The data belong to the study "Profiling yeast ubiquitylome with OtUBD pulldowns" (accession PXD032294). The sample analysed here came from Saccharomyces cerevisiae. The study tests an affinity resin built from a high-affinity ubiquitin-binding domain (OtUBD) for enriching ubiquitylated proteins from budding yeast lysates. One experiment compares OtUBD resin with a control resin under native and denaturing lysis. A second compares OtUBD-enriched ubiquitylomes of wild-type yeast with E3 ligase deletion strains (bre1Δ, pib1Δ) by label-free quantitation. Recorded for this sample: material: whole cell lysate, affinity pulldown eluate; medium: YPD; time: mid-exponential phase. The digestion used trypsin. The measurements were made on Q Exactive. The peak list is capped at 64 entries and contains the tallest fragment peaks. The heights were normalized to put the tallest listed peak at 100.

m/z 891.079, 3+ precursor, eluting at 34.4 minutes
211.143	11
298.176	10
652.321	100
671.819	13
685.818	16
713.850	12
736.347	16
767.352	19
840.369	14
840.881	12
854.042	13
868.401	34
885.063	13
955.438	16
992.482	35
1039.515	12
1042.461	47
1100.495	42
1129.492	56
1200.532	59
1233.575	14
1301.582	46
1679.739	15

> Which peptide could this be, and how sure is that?
* LPSSSPHSQAPSGHTASSSTN[Deamidated]TSSTTR 98%

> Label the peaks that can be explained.
652.32,y(6)
767.35,y(7)
868.40,y(8)
955.44,y(9)
1042.46,y(10)
1129.49,y(11)
1200.53,y(12)
1301.58,y(13)
1679.74,y(17)
840.37,y(17) 2+
1100.50,y(22) 2+
211.14,b(2)
298.18,b(3)
992.48,b(10)
1233.58,b(13)
685.82,b(14) 2+
736.35,b(15) 2+
885.06,precursor-H2O 3+

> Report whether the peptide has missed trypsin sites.
Zero.

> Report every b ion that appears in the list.
b2, b3, b10, b13, b14 and b15.

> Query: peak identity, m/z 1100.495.
Assignment for m/z 1100.495: y(22) 2+, i.e. the last 22 residues (PHSQAPSGHTASSSTNTSSTTR), charge 2+.